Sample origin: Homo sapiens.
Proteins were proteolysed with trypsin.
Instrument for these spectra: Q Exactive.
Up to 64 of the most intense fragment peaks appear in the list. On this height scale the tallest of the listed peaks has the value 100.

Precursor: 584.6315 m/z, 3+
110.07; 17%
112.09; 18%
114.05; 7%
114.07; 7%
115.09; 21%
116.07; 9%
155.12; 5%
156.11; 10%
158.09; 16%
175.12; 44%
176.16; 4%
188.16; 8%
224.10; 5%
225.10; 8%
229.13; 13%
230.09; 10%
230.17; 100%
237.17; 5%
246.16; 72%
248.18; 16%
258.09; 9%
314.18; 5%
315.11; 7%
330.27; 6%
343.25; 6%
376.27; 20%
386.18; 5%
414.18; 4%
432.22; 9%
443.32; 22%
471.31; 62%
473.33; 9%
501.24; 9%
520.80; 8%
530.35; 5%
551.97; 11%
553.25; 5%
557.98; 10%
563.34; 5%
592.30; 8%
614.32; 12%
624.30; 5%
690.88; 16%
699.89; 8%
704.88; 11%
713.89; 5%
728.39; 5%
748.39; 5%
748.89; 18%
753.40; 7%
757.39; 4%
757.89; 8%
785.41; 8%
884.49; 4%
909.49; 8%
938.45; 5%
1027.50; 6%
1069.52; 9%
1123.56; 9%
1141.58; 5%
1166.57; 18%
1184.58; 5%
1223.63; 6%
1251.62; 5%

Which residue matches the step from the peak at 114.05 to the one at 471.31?
It works out to 357.26, which fits lysine (K) with a TMT 6/10/11-plex tag (residue mass 357.26).

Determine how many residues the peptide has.
Length: 13 residues.

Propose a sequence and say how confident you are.
[Acetyl]-AK[TMT6plex]PC[Carbamidomethyl]GVRLS[Phospho]GEAR
Reliability: confident

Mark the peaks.
175.12 (y(1)), 246.16 (y(2)), 432.22 (y(4)), 114.05 (b(1)), 471.31 (b(2)), 728.39 (b(4)), 785.41 (b(5)), 884.49 (b(6)), 520.80 (b(7)²⁺), 158.09 (y(1)-NH3), 229.13 (y(2)-NH3), 501.24 (y(5)-H3PO4), 614.32 (y(6)-H3PO4), 592.30 (y(11)-H3PO4²⁺), 704.88 (b(11)-H3PO4²⁺), 443.32 (a(2)), 551.97 (parent-H3PO4³⁺), 315.11 (internal PC[Carbamidomethyl]G), 414.18 (internal PC[Carbamidomethyl]GV), 112.09 (imm(R-NH3)), 230.17 (tag ion)

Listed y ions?
y1, y2 and y4.

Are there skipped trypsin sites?
Yes, 1: after R7.

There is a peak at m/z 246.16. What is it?
The ion y(2) accounts for m/z 246.16: the last 2 residues (AR), charge 1+.

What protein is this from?
Proteasome activator complex subunit 2 (PSME2, Q9UL46), residues 2 to 14.